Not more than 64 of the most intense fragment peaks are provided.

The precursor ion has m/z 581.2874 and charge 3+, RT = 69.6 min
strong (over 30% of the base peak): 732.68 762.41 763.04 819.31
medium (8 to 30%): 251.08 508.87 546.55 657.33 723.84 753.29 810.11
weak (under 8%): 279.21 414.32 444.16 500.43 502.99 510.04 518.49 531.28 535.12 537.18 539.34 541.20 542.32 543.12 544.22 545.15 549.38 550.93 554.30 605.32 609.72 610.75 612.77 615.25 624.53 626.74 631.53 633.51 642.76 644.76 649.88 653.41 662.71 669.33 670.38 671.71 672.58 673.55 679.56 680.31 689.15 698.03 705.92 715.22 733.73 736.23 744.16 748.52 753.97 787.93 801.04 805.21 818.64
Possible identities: {"DYSDTKGKELSIGEIS": 0.99}
Chemical formula: C74H120N18O30
Error: -0.8 ppm
Matched intensity: 52%
Bond coverage: 4 of 15
Organism: Schizosaccharomyces pombe
Order not shown by the fragments: D1-Y2, S3-L10, S11-E14
Annotated peaks: b15^2+ = 819.31, y14^2+ = 732.68, b14^2+ = 762.41, b15-18^2+ = 810.11, b15^3+ = 546.55, b14-18^2+ = 753.29, b14^3+ = 508.87, a2 = 251.08, y14-17^2+ or y14-18^2+ = 723.84, b2 = 279.21, y6 = 605.32

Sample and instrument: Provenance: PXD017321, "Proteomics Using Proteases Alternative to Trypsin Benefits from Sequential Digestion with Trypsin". The specimen is from Schizosaccharomyces pombe OY26. Experimental condition: strain: oy26; material: whole cell lysate; extract: in-gel digest with AspN. enzyme=Asp-N. Recorded with CID fragmentation (instrument: LTQ Orbitrap Elite). Low-resolution MS/MS; allow 0.5 m/z on fragment masses.